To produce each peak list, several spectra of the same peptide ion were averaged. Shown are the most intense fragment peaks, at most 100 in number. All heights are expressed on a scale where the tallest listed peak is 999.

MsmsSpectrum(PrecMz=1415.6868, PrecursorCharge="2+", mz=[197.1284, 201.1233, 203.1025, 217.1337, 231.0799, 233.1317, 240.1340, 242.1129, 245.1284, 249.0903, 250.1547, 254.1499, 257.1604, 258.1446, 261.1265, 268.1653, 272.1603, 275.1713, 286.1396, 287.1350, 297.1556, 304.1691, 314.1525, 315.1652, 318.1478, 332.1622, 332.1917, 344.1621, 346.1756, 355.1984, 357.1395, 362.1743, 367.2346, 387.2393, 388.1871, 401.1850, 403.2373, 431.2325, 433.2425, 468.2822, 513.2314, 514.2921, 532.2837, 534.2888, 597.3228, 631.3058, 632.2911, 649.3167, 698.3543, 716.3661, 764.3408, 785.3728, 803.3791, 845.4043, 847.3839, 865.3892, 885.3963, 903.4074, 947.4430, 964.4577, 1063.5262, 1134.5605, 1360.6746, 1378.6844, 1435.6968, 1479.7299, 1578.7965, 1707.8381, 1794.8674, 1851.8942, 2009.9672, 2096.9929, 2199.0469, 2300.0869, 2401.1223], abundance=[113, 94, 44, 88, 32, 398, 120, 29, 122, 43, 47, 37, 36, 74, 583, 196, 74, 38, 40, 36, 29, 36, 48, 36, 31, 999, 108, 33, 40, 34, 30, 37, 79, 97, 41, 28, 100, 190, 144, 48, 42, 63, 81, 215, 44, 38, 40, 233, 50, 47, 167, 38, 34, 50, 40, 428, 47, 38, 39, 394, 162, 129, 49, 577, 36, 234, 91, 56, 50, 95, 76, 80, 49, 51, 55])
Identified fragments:
y(2) +QK 275.1713
y(3) +G 332.1917
y(4) +T 433.2425
y(5) +T 534.2888
y(6) +D 649.3167
y(7) +D 764.3408
y(8) +T 865.3892
y(9) +V 964.4577
y(10) +V 1063.5262
y(11) +A 1134.5605
y(13) +PF 1378.6844
y(14) +T 1479.7299
y(15) +V 1578.7965
y(16) +E 1707.8381
y(17) +S 1794.8674
y(18) +G 1851.8942
y(20) +GT 2009.9672
y(21) +S 2096.9929
b(2) +M[+15.9949]I 261.1265
b(3) +A 332.1622
b(4) +V 431.2325
b(5) +T 532.2837
y(2)-H2O 257.1604
y(2)-NH3 258.1446
y(3)-NH3 315.1652
y(6)-H2O 631.3058
y(6)-NH3 632.2911
y(8)-H2O 847.3839
y(13)-H2O 1360.6746
b(2)-CH4SO 197.1284
b(3)-CH4SO 268.1653
b(3)-H2O 314.1525
b(4)-CH4SO 367.2346
b(5)-CH4SO 468.2822
b(7)-H2O 716.3661
a(2) 233.1317
a(3) 304.1691
a(4) 403.2373
internal VT 201.1233
internal TT 203.1025
internal PF-CO 217.1337
internal PF 245.1284
internal AVT-H2O 254.1499
internal AVT 272.1603
internal TGQ 287.1350
internal TPF 346.1756
internal TTGQ 388.1871
Potential peptides:
* M[+15.9949]IAVTTTSGTGSEVTPFAVVTDDTTGQK [99%]
Modifications: oxidation on M1 | Molecular formula: C119H196N30O47S | Calculated monoisotopic mass: 2829.3590 Da | Backbone bonds with an ion: 22 of 27 | Order not fixed by the main ion series: M1-I2, G9-T10, P16-F17, Q27-K28

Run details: Biological source: Escherichia coli. Note that fragmentation was by HCD.